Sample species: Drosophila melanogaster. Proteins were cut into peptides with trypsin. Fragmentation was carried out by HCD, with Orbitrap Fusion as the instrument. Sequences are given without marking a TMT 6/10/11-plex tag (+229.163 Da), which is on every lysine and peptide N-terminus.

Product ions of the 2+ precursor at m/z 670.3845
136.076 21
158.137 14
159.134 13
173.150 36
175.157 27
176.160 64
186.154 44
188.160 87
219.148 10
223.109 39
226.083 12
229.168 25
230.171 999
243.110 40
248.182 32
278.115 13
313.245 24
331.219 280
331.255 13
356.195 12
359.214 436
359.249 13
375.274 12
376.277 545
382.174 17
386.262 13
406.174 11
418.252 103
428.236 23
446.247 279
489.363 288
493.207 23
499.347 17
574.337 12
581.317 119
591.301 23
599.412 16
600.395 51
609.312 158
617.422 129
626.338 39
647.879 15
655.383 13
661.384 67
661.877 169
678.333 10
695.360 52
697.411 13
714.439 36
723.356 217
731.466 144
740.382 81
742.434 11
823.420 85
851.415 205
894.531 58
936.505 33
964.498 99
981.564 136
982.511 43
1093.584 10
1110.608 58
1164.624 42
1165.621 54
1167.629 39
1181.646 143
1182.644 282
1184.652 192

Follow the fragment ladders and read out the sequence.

Taking the precursor at m/z 670.3845 with its charge of 2+, we get a neutral mass of 1338.754 Da.

y series, read from the C-terminus, beginning at water plus a proton (19.018):
y1 376.277: +357.259 = K(+229.16)
y2 489.363: +113.086 = L/I
y3 617.422: +128.059 = Q
y4 731.466: +114.044 = N
y5 894.531: +163.065 = Y
y6 981.564: +87.033 = S
Delta mass, final y ion to intact peptide (MH+): 358.20 = E with the terminal +229.16

Here is the b series, read from the N-terminus and starting from a proton (1.007):
b1 359.214: +358.207 = E with the terminal +229.16
b2 446.247: +87.033 = S
b3 609.312: +163.065 = Y
b4 723.356: +114.044 = N
b5 851.415: +128.059 = Q
b6 964.498: +113.083 = L/I
From the last b ion to the whole peptide (MH+ - H2O): 357.25 = K(+229.16)

ESYNQLK is the matched peptide, and its calculated mass is 1338.755 Da. The masses do not tell L from I, so that choice is not read from the ladders.

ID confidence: near certain
Peak identities:
- imm(Y), 136.076
- whole tag, 230.171
- internal NQ, 243.110
- internal YN, 278.115
- a1, 331.219
- internal NQL, 356.195
- b1, 359.214
- y1-NH3, 359.249
- y1, 376.277
- internal YNQ, 406.174
- a2, 418.252
- b2-H2O, 428.236
- b2, 446.247
- y2, 489.363
- internal SYNQ, 493.207
- a3, 581.317
- b3-H2O, 591.301
- y3-H2O, 599.412
- y3-NH3, 600.395
- b3, 609.312
- y3, 617.422
- p-H2O^2, 661.384
- p-NH3^2, 661.877
- a4, 695.360
- y4-NH3, 714.439
- b4, 723.356
- y4, 731.466
- a5, 823.420
- b5, 851.415
- y5, 894.531
- a6, 936.505
- b6, 964.498
- y6, 981.564